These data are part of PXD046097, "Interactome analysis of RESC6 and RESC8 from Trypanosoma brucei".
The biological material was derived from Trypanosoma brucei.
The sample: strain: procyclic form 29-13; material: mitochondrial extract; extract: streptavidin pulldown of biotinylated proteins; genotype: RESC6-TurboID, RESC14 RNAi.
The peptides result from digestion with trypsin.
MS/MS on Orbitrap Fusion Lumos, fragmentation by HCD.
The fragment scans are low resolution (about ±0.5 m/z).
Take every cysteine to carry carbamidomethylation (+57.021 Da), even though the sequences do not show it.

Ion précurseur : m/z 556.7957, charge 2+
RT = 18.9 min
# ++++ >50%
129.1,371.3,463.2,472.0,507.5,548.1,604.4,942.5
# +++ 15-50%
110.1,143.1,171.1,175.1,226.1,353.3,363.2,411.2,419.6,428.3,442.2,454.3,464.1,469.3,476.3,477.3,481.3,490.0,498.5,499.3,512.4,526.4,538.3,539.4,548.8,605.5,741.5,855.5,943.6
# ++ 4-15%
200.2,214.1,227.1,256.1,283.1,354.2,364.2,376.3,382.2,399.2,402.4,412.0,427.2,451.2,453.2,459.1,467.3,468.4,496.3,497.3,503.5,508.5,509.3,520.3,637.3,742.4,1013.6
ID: VASNHQLSTR
Assignment confidence: confident, 99%
PTMs: none | Elemental formula: C45H77N17O16 | Calculated mass: 1111.5734 Da | Error: +3.1 ppm | Explained intensity: 52% | Cleavages seen: 8 of 9 | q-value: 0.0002 | Protein: Uncharacterized protein (Tb09.160.3220, Q38F80) | Protein's organism: Trypanosoma brucei | Observed mass: 1111.577 Da
Labelled peaks:
110.1	imm(H)
143.1	a2
171.1	b2
175.1	y1
363.2	y3
364.2	y3 M+1
371.3	y6++
428.3	y7++
472.0	y8++
476.3	y4
477.3	y4 M+1
507.5	y9++
509.3	b5
548.1	parent-H2O++
604.4	y5
605.5	y5 M+1
637.3	b6
741.5	y6
742.4	y6 M+1
855.5	y7
942.5	y8
943.6	y8 M+1
1013.6	y9